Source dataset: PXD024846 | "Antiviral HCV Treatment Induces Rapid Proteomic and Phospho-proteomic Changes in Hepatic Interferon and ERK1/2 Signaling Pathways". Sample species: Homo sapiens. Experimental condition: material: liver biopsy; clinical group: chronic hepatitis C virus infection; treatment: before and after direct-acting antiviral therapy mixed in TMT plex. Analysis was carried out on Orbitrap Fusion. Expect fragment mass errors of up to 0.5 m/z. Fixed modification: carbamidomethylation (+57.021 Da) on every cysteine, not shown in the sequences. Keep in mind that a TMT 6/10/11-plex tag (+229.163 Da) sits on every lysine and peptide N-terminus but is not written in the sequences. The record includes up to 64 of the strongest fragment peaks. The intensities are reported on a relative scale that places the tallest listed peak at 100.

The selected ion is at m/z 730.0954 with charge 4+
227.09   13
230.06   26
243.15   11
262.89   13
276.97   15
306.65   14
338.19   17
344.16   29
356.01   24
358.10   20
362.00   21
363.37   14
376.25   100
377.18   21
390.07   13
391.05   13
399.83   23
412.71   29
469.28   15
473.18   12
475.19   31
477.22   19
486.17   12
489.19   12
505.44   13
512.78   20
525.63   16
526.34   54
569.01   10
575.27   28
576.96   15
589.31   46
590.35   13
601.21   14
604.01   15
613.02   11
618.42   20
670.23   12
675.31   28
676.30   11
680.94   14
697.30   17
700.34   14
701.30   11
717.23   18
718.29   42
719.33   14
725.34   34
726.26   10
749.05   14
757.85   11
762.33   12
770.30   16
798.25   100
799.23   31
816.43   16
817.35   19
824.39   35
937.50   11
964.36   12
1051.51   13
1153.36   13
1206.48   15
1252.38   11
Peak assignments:
* 376.25 = y1+
* 475.19 = y2+
* 589.31 = y3+
* 718.29 = y4+
* 817.35 = y5+
* 964.36 = y6+
* 1206.48 = y8+
* 358.10 = b1+
* 486.17 = b2+
* 601.21 = b3+
* 670.23 = b4-H3PO4+
* 798.25 = b5-H3PO4+
* 1153.36 = b8-H3PO4+
* 757.85 = b11-H3PO4++
* 1051.51 = b16-H3PO4++
* 700.34 = y4-H2O+ or b10-H3PO4++
* 725.34 = parent-H2O++++
* 377.18 = y1+ iso1
* 590.35 = y3+ iso1
* 719.33 = y4+ iso1
* 799.23 = b5-H3PO4+ iso1
Suggested sequence: QQDS(ph)QPEEVM(ox)DVLEM(ox)VENVK [very strong]
Chemical formula: C113[13C]8H200N27[15N]2O47PS2
Monoisotopic mass: 2916.3540 Da
Bonds covered: 10 of 19
Protein: Pinin (PNN, Q9H307)
Position in protein: 378-397
Taxon: Homo sapiens